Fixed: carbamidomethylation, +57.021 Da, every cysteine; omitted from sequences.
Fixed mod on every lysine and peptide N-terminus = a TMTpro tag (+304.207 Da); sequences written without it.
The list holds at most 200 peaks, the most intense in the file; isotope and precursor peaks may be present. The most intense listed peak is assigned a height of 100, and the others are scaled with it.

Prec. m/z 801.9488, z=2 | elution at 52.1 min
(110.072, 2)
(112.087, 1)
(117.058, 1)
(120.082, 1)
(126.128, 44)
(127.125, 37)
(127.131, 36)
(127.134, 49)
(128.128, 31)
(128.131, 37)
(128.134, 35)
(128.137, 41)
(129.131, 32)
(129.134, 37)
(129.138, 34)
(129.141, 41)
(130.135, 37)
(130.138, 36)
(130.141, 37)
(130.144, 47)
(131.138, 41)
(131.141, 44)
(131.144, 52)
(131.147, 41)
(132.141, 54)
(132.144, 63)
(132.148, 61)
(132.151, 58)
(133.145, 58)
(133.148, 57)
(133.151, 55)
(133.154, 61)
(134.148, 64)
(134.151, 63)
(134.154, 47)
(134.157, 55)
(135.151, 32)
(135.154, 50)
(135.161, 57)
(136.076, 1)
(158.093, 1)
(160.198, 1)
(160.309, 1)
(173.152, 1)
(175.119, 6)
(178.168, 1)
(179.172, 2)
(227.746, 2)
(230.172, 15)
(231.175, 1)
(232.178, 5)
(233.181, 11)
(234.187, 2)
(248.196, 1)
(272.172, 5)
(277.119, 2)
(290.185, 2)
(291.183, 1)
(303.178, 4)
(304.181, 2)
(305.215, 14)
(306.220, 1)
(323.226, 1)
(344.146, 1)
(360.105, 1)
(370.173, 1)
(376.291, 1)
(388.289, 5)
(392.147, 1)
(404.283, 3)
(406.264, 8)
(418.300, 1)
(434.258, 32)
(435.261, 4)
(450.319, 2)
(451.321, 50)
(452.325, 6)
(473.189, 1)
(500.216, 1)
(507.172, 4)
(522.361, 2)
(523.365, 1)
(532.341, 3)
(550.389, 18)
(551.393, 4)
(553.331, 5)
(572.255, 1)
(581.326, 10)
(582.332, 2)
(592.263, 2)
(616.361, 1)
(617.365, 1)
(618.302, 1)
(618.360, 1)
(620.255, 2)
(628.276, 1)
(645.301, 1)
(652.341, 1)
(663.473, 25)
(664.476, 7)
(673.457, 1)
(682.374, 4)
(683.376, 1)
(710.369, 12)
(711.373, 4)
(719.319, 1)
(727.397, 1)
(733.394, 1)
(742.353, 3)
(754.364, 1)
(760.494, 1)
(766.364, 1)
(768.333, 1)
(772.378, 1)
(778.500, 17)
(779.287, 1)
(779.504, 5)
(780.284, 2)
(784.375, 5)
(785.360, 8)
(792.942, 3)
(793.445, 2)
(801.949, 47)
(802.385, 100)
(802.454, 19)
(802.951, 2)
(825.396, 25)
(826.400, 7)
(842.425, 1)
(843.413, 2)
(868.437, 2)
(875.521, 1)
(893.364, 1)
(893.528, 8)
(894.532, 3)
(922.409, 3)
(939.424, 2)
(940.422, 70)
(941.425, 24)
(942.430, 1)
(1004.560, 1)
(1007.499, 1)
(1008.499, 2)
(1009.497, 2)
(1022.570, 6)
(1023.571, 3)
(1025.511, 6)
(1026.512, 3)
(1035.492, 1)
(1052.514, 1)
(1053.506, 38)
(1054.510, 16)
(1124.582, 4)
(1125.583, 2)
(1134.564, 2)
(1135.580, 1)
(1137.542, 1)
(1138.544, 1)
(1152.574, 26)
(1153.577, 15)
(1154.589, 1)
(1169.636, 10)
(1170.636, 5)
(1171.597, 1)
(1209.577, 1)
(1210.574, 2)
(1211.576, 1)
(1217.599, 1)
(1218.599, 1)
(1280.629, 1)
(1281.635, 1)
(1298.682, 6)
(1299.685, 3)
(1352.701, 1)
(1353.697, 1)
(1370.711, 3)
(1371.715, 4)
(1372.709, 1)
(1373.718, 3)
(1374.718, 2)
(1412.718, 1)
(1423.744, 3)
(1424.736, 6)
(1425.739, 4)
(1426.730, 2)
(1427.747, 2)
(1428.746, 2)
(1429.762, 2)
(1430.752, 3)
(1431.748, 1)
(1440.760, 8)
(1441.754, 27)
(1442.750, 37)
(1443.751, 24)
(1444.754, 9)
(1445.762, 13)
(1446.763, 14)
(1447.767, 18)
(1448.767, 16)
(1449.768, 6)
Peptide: EFEDDLVK
Est. probability: 0.99
Modifications: only the fixed ones
Theoretical neutral mass: 1601.8798 Da
Source protein: mRNA cap guanine-N(7) methyltransferase (RNMT, O43148)
Location: 61-68
Organism: Homo sapiens
Precursor neutral mass: 1601.883 Da
Residues whose order the peaks leave open: none
Peak labels: 451.321 = y1, 550.389 = y2, 663.473 = y3, 778.500 = y4, 893.528 = y5, 1022.570 = y6, 1169.636 = y7, 434.258 = b1, 581.326 = b2, 710.369 = b3, 825.396 = b4, 940.422 = b5, 1053.506 = b6, 1152.574 = b7, 760.494 = y4-18, 875.521 = y5-18, 1004.560 = y6-18, 922.409 = b5-18, 1035.492 = b6-18, 1134.564 = b7-18, 406.264 = a1, 553.331 = a2, 682.374 = a3, 1025.511 = a6, 1124.582 = a7, 792.942 = precursor-18^2+, 801.949 = precursor^2+, 277.119 = int FE, 344.146 = int DDL, 360.105 = int EDD, 392.147 = int FED, 473.189 = int EDDL, 507.172 = int FEDD, 120.082 = immonium F, 305.215 = whole tag, 126.128 = reporter ion, 127.125 = reporter ion, 127.131 = reporter ion, 127.134 = reporter ion, 128.128 = reporter ion, 128.131 = reporter ion, 128.134 = reporter ion, 128.137 = reporter ion, 129.131 = reporter ion, 129.134 = reporter ion, 129.138 = reporter ion, 129.141 = reporter ion, 130.135 = reporter ion, 130.138 = reporter ion, 130.141 = reporter ion, 130.144 = reporter ion, 131.138 = reporter ion, 131.141 = reporter ion, 131.144 = reporter ion, 131.147 = reporter ion, 132.141 = reporter ion, 132.144 = reporter ion, 132.148 = reporter ion, 132.151 = reporter ion, 133.145 = reporter ion, 133.148 = reporter ion, 133.151 = reporter ion, 133.154 = reporter ion, 134.148 = reporter ion, 134.151 = reporter ion, 134.154 = reporter ion, 134.157 = reporter ion, 135.151 = reporter ion, 135.154 = reporter ion, 135.161 = reporter ion, 306.220 = whole tag iso1, 435.261 = b1 iso1, 452.325 = y1 iso1, 551.393 = y2 iso1, 582.332 = b2 iso1, 664.476 = y3 iso1, 683.376 = a3 iso1, 711.373 = b3 iso1, 779.504 = y4 iso1, 793.445 = precursor-18^2+ iso1, 802.454 = precursor^2+ iso1, 802.951 = precursor^2+ iso2, 826.400 = b4 iso1, 894.532 = y5 iso1, 941.425 = b5 iso1, 942.430 = b5 iso2, 1023.571 = y6 iso1, 1026.512 = a6 iso1, 1054.510 = b6 iso1, 1125.583 = a7 iso1, 1153.577 = b7 iso1, 1154.589 = b7 iso2, 1170.636 = y7 iso1

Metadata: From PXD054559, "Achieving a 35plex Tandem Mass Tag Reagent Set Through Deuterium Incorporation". The sample was taken from Homo sapiens. Experimental condition: material: cells. The protease here was trypsin. Tandem mass spectra were obtained by HCD.